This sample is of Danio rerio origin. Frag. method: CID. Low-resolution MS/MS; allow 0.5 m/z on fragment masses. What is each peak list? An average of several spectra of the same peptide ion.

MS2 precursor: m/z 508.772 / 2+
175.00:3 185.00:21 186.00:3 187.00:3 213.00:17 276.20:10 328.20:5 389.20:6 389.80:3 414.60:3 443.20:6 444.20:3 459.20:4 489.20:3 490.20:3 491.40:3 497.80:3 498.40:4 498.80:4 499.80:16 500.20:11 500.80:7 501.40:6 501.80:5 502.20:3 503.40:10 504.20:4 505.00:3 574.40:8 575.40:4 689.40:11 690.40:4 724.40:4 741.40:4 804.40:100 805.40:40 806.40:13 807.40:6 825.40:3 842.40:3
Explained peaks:
y1 +R	175.00
y2 +T	276.20
y3 +L	389.20
y4 +N	503.40
y5 +A	574.40
y6 +D	689.40
y7 +D	804.40
b2 +VI	213.00
b3 +D	328.20
b4 +D	443.20
b7 +ANL	741.40
b8 +T	842.40
b7-17	724.40
b8-17	825.40
p-18^2	499.80
y4 isotope	504.20
y6 isotope	690.40
y7 isotope	805.40
ID: VIDDANLTR (secure)
Molecular formula: C42H73N13O16
Theoretical neutral mass: 1015.5298 Da
Matched intensity: 68%
Order not fixed by the main ion series: V1-I2